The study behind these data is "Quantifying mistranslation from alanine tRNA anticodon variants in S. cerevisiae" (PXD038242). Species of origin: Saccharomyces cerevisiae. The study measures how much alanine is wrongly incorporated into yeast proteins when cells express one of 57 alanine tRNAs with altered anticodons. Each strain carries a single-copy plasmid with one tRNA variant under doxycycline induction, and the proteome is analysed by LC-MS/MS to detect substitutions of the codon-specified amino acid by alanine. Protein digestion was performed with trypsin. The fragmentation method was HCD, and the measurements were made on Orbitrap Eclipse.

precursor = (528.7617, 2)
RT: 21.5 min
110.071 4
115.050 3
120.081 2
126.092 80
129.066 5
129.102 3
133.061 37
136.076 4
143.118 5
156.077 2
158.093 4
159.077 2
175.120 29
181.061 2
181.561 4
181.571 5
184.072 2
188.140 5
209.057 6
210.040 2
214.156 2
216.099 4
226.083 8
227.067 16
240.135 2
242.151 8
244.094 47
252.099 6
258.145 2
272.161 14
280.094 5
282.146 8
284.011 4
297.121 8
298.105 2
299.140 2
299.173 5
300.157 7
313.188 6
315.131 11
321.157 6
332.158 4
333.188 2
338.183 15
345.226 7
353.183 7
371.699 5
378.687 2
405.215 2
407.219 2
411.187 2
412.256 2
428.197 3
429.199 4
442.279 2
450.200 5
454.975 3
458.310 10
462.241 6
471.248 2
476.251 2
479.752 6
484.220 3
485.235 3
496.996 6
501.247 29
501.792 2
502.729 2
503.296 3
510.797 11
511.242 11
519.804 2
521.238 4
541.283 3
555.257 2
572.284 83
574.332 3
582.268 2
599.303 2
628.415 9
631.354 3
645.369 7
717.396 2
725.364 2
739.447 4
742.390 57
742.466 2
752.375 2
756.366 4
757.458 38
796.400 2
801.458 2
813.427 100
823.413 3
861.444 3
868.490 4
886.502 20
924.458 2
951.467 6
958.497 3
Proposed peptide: DQAK(ac)AYYR
Estimated confidence: firm
Modified residues: acetylation on K4
Chemical formula: C47H69N13O15
Theoretical neutral mass: 1055.5036 Da
Matched intensity: 60%
Bonds covered: 7 of 7
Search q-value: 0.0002
Protein's organism: Saccharomyces cerevisiae
Precursor neutral mass: 1055.509 Da
Order taken from the database: none
Peak identities:
| m/z | ion |
|---|---|
| 813.427 | y6 |
| 572.284 | y4 |
| 126.092 | immonium K(ac)-17 |
| 742.390 | y5 |
| 244.094 | b2 |
| 175.120 | y1 |
| 501.247 | y3 |
| 227.067 | b2-17 |
| 338.183 | y2 |
| 315.131 | b3 |
| 242.151 | int. AK(ac) |
| 226.083 | b2-18 |
| 297.121 | b3-18 |
| 321.157 | y2-17 |
| 313.188 | int. AK(ac)A |
| 371.699 | y5^2+ |
| 143.118 | immonium K(ac) |
| 216.099 | a2 |
| 136.076 | immonium Y |
| 158.093 | y1-17 |
| 484.220 | y3-17 |
| 485.235 | b4 |
| 405.215 | int. K(ac)AY |
| 924.458 | y7-17 |
| 407.219 | y6^2+ |
| 214.156 | int. AK(ac)-28 |
| 796.400 | y6-17 |
| 555.257 | y4-17 |
| 725.364 | y5-17 |
| 476.251 | int. AK(ac)AY |
| 471.248 | y7^2+ |
| 298.105 | b3-17 |